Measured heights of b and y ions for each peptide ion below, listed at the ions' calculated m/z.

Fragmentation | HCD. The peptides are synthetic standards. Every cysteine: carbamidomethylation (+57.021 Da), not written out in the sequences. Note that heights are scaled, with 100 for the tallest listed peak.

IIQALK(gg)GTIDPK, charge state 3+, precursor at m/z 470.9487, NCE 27
{147.11, 5.0} "y1"
{227.18, 16.0} "b2"
{244.17, 100.0} "y2"
{355.23, 9.0} "b3"
{359.19, 4.0} "y3"
{426.27, 10.0} "b4"
{436.75, 4.0} "y7++"
{472.28, 3.0} "y4"
{493.29, 3.0} "y8++"
{528.81, 4.0} "y9++"
{539.36, 2.0} "b5"
{573.32, 3.0} "y5"
{592.84, 6.0} "y10++"
{630.35, 25.0} "y6"
{649.38, 5.0} "y11++"
{872.48, 3.0} "y7"
{985.57, 2.0} "y8"
{1056.60, 2.0} "y9"

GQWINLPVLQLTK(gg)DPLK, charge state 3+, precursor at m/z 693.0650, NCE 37
{147.11, 23.0} "y1"
{186.09, 95.0} "b2"
{260.20, 11.0} "y2"
{357.25, 100.0} "y3"
{372.17, 42.0} "b3"
{408.23, 3.0} "y6++"
{472.28, 30.0} "y4"
{485.25, 7.0} "b4"
{585.35, 5.0} "y9++"
{599.29, 7.0} "b5"
{634.88, 1.0} "y10++"
{712.38, 13.0} "b6"
{714.41, 33.0} "y5"
{739.95, 3.0} "y12++"
{809.43, 3.0} "b7"
{815.46, 78.0} "y6"
{853.51, 1.0} "y14++"
{908.50, 5.0} "b8"
{909.50, 2.0} "b15++"
{928.55, 67.0} "y7"
{1010.58, 12.0} "y16++"
{1021.58, 3.0} "b9"
{1056.60, 36.0} "y8"
{1169.69, 37.0} "y9"
{1268.76, 11.0} "y10"
{1365.81, 57.0} "y11"
{1478.89, 3.0} "y12"
{1592.94, 4.0} "y13"

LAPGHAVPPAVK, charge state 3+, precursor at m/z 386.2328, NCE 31
{147.11, 49.0} "y1"
{185.13, 31.0} "b2"
{246.18, 16.0} "y2"
{256.17, 16.0} "y5++"
{317.22, 5.0} "y3"
{409.75, 43.0} "y8++"
{414.27, 24.0} "y4"
{420.74, 5.0} "b9++"
{438.26, 17.0} "y9++"
{486.78, 47.0} "y10++"
{511.32, 100.0} "y5"
{522.30, 13.0} "y11++"
{547.30, 2.0} "b6"
{610.39, 18.0} "y6"
{646.37, 2.0} "b7"
{681.43, 24.0} "y7"
{818.49, 2.0} "y8"
{875.51, 3.0} "y9"

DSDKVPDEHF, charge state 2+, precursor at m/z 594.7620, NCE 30
{166.09, 2.0} "y1"
{203.07, 6.0} "b2"
{303.15, 22.0} "y2"
{318.09, 5.0} "b3"
{322.64, 1.0} "y5++"
{432.19, 27.0} "y3"
{436.22, 9.0} "y7++"
{446.19, 21.0} "b4"
{493.73, 6.0} "y8++"
{512.22, 25.0} "b9++"
{537.25, 17.0} "y9++"
{545.26, 59.0} "b5"
{547.21, 3.0} "y4"
{644.27, 100.0} "y5"
{743.34, 33.0} "y6"
{757.34, 13.0} "b7"
{871.43, 5.0} "y7"
{886.38, 24.0} "b8"
{986.46, 3.0} "y8"

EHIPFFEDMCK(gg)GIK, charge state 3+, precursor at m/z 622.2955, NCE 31
{147.11, 36.0} "y1"
{260.20, 7.0} "y2"
{267.11, 74.0} "b2"
{317.22, 28.0} "y3"
{360.20, 3.0} "y5++"
{380.19, 100.0} "b3"
{386.19, 4.0} "b6++"
{425.72, 13.0} "y6++"
{477.25, 6.0} "b4"
{483.23, 6.0} "y7++"
{559.36, 30.0} "y4"
{621.29, 9.0} "y9++"
{624.31, 48.0} "b5"
{694.82, 7.0} "y10++"
{719.39, 66.0} "y5"
{743.35, 64.0} "y11++"
{771.38, 29.0} "b6"
{799.89, 24.0} "y12++"
{850.43, 36.0} "y6"
{868.42, 3.0} "y13++"
{900.43, 6.0} "b7"
{965.45, 68.0} "y7"
{1015.45, 13.0} "b8"
{1094.50, 35.0} "y8"
{1241.57, 17.0} "y9"
{1388.63, 5.0} "y10"

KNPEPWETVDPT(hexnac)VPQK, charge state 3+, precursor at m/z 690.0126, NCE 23
{147.11, 3.0} "y1"
{243.15, 9.0} "b2"
{372.22, 90.0} "y3"
{376.69, 3.0} "b6++"
{436.74, 32.0} "y6++"
{441.21, 14.0} "b7++"
{469.24, 38.0} "b4"
{491.74, 33.0} "b8++"
{494.25, 5.0} "y7++"
{541.27, 13.0} "b9++"
{566.29, 3.0} "b5"
{598.78, 24.0} "b10++"
{752.37, 19.0} "b6"
{872.47, 84.0} "y6"
{881.42, 37.0} "b7"
{982.46, 30.0} "b8"
{987.50, 100.0} "y7"
{1081.53, 21.0} "b9"
{1086.57, 10.0} "y8"
{1187.62, 9.0} "y9"
{1196.56, 54.0} "b10"

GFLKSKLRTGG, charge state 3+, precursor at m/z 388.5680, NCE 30
{133.06, 1.0} "y2"
{205.10, 12.0} "b2"
{234.11, 3.0} "y3"
{316.20, 2.0} "y6++"
{318.18, 1.0} "b3"
{359.71, 9.0} "y7++"
{390.21, 15.0} "y4"
{423.76, 64.0} "y8++"
{446.28, 1.0} "b4"
{480.30, 96.0} "y9++"
{503.29, 33.0} "y5"
{533.31, 2.0} "b5"
{553.84, 7.0} "y10++"
{631.39, 17.0} "y6"
{718.42, 100.0} "y7"
{846.52, 6.0} "y8"